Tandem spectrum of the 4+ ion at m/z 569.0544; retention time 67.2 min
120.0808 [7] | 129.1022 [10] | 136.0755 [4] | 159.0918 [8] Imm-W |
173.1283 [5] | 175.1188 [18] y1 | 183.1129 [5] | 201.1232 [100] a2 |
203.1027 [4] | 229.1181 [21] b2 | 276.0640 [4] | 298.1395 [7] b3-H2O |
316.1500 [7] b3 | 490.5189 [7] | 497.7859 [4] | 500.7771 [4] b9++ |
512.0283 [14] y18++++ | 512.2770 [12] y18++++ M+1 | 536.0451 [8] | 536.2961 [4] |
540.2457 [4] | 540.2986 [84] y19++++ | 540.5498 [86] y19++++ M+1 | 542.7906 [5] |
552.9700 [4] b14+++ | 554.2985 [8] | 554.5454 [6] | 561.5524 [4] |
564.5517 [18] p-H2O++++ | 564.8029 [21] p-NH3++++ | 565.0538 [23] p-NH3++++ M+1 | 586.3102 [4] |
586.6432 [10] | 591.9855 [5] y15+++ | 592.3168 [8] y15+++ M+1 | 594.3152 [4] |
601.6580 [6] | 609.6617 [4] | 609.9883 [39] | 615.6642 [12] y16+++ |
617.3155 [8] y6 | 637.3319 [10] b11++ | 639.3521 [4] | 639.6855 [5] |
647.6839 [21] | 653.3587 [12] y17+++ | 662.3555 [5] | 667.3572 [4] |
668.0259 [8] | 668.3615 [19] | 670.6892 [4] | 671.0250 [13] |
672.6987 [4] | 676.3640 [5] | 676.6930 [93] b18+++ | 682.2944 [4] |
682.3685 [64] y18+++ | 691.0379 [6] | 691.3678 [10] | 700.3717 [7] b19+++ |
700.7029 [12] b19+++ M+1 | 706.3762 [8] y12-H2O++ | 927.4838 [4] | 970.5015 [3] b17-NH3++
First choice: DLSLASTRRSWVQRGGWAAR [high]
Modified residues: none
Elemental formula: C98H157N35O28
Theoretical neutral mass: 2272.1937 Da
Precursor error: -2.3 ppm
Explained intensity: 71%
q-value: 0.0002
Organism: Trichoplusia ni

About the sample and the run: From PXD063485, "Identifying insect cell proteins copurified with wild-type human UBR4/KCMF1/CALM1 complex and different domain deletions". The material is from Trichoplusia ni. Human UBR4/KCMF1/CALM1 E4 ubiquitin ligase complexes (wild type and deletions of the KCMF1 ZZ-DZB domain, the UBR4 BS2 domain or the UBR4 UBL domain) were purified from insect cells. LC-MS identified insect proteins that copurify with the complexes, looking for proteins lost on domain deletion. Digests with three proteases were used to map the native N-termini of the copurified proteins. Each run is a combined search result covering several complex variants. Experimental condition: strain: High Five cells; material: purified recombinant human UBR4/KCMF1/CALM1 complex with copurified insect proteins; extract: HisTrap affinity and size-exclusion purification. Digestion enzyme: Asp-N. Fragment spectra were generated by HCD and measured on Orbitrap Exploris 480.